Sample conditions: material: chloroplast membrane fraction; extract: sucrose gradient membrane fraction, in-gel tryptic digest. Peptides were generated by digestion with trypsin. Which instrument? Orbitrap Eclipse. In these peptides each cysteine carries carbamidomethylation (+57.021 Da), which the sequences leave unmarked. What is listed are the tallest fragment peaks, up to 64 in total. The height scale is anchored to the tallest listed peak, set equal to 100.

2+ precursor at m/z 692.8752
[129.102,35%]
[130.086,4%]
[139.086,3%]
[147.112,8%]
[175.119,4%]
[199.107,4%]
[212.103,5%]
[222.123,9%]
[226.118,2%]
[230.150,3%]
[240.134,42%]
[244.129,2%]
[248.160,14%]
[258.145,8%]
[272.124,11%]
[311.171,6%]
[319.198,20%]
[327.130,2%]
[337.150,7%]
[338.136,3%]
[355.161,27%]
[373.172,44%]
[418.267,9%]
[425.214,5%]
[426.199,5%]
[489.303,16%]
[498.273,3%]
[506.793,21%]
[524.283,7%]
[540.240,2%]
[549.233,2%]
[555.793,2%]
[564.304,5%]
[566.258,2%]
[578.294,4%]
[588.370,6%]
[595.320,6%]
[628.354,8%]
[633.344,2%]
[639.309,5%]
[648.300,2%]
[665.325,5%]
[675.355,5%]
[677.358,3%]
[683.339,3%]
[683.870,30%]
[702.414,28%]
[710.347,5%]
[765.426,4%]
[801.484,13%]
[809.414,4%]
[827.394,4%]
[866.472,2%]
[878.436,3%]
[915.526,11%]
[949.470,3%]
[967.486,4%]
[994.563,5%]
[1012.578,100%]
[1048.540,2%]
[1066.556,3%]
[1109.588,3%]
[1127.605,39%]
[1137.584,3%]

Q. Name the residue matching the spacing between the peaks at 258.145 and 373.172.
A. The residue matching the gap of 115.027 is aspartate (D), residue mass 115.027.

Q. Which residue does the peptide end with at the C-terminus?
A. Lysine, i.e. K.

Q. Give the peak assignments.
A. 129.102 is y1-18 | 130.086 is y1-17 | 147.112 is y1 | 212.103 is PN internal | 230.150 is a2 | 240.134 is b2-18 | 244.129 is KD internal | 248.160 is y2 | 258.145 is b2 | 311.171 is PNV internal | 319.198 is y3 | 327.130 is DPN internal | 355.161 is b3-18 | 373.172 is b3 | 418.267 is y4 | 425.214 is PNVN internal | 426.199 is DPNV internal | 489.303 is y5 | 506.793 is y10^2+ | 524.283 is PNVNV internal | 555.793 is y11-17^2+ | 564.304 is y11^2+ | 566.258 is b5-18 | 588.370 is y6 | 595.320 is PNVNVA internal | 628.354 is y12^2+ | 665.325 is b6-18 | 683.339 is b6 | 683.870 is precursor-18^2+ | 702.414 is y7 | 801.484 is y8 | 878.436 is b8-18 | 915.526 is y9 | 949.470 is b9-18 | 967.486 is b9 | 994.563 is y10-18 | 1012.578 is y10 | 1048.540 is b10-18 | 1066.556 is b10 | 1109.588 is y11-18 | 1127.605 is y11 | 1137.584 is b11

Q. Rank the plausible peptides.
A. EKDPNVNVAVATK (confident)